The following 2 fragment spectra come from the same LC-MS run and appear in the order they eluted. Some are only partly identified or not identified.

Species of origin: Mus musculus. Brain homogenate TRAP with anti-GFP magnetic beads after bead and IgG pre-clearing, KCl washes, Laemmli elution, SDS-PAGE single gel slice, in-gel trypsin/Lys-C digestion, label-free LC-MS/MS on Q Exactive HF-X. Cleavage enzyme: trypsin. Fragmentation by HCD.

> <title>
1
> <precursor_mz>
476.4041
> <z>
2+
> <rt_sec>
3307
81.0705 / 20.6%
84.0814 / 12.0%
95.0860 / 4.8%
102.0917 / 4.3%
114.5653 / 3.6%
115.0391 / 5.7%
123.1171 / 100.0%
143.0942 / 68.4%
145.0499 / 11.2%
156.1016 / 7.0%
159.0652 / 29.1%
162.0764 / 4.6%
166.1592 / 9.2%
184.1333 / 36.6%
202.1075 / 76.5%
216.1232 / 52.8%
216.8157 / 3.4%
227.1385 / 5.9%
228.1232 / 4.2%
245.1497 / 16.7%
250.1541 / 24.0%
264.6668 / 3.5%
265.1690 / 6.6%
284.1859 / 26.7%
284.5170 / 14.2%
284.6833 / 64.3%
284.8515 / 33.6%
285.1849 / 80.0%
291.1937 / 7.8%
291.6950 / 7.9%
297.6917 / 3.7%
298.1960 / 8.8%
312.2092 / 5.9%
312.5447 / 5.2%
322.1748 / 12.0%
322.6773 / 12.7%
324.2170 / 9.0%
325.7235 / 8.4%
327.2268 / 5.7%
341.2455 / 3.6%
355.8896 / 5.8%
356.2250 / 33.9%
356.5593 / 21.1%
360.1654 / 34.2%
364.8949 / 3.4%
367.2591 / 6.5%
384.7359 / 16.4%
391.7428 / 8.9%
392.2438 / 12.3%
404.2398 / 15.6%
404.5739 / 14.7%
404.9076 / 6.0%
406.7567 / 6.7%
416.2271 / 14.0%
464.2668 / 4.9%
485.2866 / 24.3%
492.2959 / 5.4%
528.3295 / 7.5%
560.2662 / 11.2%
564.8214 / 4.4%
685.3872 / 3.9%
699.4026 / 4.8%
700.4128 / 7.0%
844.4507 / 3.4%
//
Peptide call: none found
Neutral mass: 950.794 Da

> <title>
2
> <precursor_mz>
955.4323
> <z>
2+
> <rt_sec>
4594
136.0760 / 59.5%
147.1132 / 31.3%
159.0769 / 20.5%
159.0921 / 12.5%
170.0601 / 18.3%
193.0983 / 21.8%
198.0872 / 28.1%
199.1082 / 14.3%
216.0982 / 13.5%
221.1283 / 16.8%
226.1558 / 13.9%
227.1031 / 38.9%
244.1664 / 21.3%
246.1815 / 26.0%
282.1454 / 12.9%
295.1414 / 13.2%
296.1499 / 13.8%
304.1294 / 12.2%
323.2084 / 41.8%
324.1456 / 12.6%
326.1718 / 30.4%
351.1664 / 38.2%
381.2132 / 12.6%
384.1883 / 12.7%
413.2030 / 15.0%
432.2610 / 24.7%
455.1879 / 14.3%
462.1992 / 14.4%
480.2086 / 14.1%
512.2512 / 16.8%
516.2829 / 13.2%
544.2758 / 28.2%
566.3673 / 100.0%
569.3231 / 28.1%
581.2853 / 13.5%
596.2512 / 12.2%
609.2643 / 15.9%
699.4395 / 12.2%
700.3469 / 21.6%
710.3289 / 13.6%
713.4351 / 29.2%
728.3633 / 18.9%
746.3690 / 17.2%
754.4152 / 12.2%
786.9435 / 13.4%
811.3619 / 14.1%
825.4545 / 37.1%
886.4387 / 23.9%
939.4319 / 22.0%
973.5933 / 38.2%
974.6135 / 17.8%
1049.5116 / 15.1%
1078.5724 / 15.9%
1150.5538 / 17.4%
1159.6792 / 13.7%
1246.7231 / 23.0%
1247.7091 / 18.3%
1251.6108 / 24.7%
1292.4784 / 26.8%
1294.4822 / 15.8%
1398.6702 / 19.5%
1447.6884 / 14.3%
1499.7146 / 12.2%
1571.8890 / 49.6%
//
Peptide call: TSGYTFTSYWM[Oxidation]HWVK - good
Monoisotopic mass: 1908.8505 Da; Bonds covered: 4 of 14; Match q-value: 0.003; Neutral mass: 1908.850 Da
Identified fragments:
136.0760: Imm-Y
147.1132: y1
159.0921: Imm-W
246.1815: y2
432.2610: y3
569.3231: y4